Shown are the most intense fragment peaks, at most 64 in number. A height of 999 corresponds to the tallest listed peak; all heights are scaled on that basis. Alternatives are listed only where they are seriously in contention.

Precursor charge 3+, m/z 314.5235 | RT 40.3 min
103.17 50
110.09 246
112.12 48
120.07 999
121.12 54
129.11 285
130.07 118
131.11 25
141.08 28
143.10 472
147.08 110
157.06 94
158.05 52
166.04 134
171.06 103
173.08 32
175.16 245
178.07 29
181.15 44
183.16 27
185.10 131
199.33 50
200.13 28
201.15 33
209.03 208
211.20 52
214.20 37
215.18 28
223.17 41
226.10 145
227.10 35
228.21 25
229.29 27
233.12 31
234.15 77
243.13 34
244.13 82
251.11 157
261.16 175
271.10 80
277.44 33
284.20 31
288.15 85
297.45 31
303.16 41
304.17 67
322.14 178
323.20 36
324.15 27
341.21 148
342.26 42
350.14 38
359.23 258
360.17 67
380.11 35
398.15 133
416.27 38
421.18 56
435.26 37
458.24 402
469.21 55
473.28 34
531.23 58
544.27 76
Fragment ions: 147.08 = y1; 473.28 = y4; 544.27 = y5; 398.15 = b3; 469.21 = b4; 129.11 = y1-H2O; 226.10 = b4-H2O++; 233.12 = a2; 244.13 = y2-NH3 or b2-NH3; 261.16 = y2 or b2; 341.21 = y6++ or b6++; 110.09 = imm(H); 120.07 = imm(F)
Best hit: FIHALVNK
Match confidence: 0.99
Mods: none
Formula: C45H72N12O10
Error: -0.8 ppm
Matched intensity: 38%
Cleavages seen: 3 of 7
Source protein: Uncharacterized protein (SPN3US_0224, G5DEW7)
Order not fixed by the main ion series: F1-H3, L5-N7

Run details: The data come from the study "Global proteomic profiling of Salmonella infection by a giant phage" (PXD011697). Derived from Salmonella phage SPN3US. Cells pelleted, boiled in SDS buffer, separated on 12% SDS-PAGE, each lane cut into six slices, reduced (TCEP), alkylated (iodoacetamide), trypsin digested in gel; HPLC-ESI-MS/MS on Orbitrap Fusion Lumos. Experimental condition: material: cells; medium: M9CA medium with glucose. Protein digestion was performed with trypsin. Instrument for these spectra: Orbitrap Fusion Lumos. Low-resolution MS/MS; allow 0.5 m/z on fragment masses.